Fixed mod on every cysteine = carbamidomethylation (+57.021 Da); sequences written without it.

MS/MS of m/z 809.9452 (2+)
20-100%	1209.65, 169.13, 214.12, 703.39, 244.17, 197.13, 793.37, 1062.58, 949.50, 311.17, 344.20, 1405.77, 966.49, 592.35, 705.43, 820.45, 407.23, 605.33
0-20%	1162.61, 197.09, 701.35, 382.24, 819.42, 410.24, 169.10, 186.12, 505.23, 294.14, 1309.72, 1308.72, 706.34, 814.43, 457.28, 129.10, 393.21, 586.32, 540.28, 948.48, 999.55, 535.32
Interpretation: VNPVFLEDIGKYPK - high, 99%
Intensity explained: 85%; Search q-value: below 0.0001; Taxon: Prevotella intermedia; Observed mass: 1617.876 Da; Order not shown by the fragments: V1-N2, P13-K14
Assigned peaks:
1209.65,y10
169.13,PV-CO internal
214.12,b2
703.39,y12^2+
244.17,y2
197.13,PV internal
1062.58,y9
949.50,y8
311.17,b3
344.20,PVF internal
1405.77,y12
592.35,y5
705.43,y6
820.45,y7
407.23,y3
605.33,y10^2+
197.09,b2-NH3
701.35,PVFLED internal
382.24,a4
410.24,b4
186.12,a2
505.23,FLED internal
294.14,b3-NH3
1309.72,y11 isotope
1308.72,y11
457.28,PVFL internal
129.10,y1-H2O
393.21,b4-NH3
586.32,PVFLE internal
540.28,b5-NH3
535.32,y4

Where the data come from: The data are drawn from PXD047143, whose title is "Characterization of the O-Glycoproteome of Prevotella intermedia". The sample was prepared from Prevotella intermedia ATCC 25611 = DSM 20706. Sample conditions: strain: ATCC 25611. Enzyme: trypsin. Source instrument: Orbitrap Fusion Lumos.